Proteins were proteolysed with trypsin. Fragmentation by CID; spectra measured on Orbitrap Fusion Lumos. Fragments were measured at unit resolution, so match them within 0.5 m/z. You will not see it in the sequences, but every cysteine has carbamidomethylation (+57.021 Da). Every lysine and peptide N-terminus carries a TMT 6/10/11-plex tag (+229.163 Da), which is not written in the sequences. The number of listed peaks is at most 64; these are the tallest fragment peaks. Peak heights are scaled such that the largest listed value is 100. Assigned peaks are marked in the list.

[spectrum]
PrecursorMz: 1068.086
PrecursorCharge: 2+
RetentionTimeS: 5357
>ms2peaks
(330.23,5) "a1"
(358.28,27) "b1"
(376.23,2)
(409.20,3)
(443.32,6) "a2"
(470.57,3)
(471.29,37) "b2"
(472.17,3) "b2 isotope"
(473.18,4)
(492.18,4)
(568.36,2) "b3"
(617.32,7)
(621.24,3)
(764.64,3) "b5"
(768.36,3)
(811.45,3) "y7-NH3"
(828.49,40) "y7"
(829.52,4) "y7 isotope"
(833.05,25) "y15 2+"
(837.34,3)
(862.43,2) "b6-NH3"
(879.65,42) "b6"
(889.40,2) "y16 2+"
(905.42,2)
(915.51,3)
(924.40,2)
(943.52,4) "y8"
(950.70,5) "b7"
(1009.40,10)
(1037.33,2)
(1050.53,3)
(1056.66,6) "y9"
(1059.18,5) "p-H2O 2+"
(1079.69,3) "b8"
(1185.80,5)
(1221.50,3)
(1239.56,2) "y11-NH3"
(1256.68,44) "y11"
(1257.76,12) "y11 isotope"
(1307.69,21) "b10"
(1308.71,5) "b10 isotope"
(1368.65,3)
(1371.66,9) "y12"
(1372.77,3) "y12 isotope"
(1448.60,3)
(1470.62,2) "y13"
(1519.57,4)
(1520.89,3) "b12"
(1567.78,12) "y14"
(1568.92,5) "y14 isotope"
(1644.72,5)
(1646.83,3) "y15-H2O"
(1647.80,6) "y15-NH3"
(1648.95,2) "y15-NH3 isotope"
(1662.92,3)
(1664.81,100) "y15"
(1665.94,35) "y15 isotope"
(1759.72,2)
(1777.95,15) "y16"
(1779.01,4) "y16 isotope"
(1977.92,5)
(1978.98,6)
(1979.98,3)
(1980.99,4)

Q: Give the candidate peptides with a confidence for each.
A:
1. QLPPVDAELDNVNNVLR: 99%